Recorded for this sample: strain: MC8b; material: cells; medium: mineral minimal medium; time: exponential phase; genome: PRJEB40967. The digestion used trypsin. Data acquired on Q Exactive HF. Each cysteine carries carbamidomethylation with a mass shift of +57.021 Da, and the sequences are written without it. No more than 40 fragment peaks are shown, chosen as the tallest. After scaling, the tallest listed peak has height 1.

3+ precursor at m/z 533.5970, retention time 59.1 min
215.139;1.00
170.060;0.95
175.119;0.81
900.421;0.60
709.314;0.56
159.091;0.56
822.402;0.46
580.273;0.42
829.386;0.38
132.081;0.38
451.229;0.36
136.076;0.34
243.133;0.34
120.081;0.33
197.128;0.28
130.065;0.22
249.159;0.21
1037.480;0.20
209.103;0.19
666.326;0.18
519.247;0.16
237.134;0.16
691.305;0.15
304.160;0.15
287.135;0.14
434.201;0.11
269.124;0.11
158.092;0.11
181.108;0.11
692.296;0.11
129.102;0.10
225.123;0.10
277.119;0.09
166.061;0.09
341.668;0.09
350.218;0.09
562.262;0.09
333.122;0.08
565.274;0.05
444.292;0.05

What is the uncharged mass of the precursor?
By the relation M = (m/z − 1.00728) × 3, M is 1597.769 Da.

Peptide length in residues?
Residues: 12.

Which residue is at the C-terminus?
Arginine [R].

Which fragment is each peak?
120.08 imm. F; 136.08 imm. Y; 158.09 y1-NH3; 159.09 imm. W; 175.12 y1; 181.11 int(HA-CO); 209.10 int(HA); 237.13 int(VH); 277.12 int(FE); 287.14 y2-NH3; 304.16 y2; 350.22 int(IVH); 434.20 y3-NH3; 451.23 y3; 519.25 y8^2; 565.27 y4; 666.33 y5; 829.39 y6; 900.42 y7; 1037.48 y8

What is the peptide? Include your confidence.
WYIVHAYTNFER (99%)

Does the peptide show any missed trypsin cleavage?
No, none.